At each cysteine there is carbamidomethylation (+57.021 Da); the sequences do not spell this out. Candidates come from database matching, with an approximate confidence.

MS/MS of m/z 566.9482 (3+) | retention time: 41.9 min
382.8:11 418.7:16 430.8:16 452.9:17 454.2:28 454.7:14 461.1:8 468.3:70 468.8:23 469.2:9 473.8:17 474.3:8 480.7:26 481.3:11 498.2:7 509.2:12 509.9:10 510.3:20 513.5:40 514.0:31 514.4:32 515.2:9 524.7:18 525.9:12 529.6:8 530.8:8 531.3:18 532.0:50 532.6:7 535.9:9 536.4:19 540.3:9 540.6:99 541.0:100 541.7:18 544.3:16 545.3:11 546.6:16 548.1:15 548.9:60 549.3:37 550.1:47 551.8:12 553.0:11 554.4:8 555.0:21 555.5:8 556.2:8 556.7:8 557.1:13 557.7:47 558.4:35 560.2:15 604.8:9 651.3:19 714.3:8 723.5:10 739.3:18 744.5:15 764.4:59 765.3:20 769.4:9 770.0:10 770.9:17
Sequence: ASISHDQPVLCSAWK
Estimated confidence: 99%
Monoisotopic mass: 1697.8195 Da | Precursor error: +1.9 ppm | Backbone bonds with an ion: 7 of 14 | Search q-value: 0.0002 | Protein match: Protein RAE1 (RAE1, Q38942) | Position in protein: 67-81
Marked peaks: 418.7: b8++; 468.3: b9++; 480.7: y8++; 604.8: b11++; 651.3: y5; 714.3: y12++; 739.3: b7; 764.4: y6; 765.3: y6 13C; 770.9: y13++

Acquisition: Sample organism: Arabidopsis thaliana. Recorded for this sample: strain: Col-0; material: seedlings; time: 12 days growth; extract: Strep-Tactin affinity purification of TST-AGO1 complexes. enzyme=trypsin. The peptide ions were fragmented by CID; the mass spectrometer was Orbitrap Fusion. Low-resolution MS/MS; allow 0.5 m/z on fragment masses.